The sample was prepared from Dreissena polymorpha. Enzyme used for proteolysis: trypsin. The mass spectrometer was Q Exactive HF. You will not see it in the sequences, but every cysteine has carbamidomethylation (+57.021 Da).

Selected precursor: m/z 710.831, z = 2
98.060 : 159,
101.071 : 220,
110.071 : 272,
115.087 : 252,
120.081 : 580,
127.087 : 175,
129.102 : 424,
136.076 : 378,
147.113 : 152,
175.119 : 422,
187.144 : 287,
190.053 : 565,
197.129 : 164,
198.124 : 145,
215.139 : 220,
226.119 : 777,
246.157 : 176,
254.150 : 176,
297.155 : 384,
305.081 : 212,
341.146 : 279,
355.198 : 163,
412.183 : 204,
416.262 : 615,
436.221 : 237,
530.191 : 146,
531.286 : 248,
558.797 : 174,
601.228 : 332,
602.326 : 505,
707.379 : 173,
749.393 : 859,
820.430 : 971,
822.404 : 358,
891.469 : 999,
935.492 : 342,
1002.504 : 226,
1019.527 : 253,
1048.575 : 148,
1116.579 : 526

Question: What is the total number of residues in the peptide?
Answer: Peptide length = 13 residues.

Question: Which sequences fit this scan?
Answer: [Acetyl]-M[Oxidation]DPQAAFADAVAR (secure, 99%)

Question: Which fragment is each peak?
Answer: [(175.119, "y1"), (246.157, "y2"), (416.262, "y4"), (531.286, "y5"), (602.326, "y6"), (749.393, "y7"), (820.430, "y8"), (891.469, "y9"), (1019.527, "y10"), (1116.579, "y11"), (558.797, "y11^2"), (190.053, "b1"), (305.081, "b2"), (530.191, "b4"), (601.228, "b5"), (1002.504, "y10-17"), (198.124, "int PQ-28"), (226.119, "int PQ"), (297.155, "int PQA"), (341.146, "int DPQ"), (412.183, "int DPQA"), (101.071, "immonium Q"), (120.081, "immonium F")]
Further peaks fit a co-eluting peptide: GTLTLIDTGIGMTK, charge 2, m/z 710.89; its peaks: y1 147.113, y4 436.221, y7 707.379, y8 822.404, y9 935.492, y10 1048.575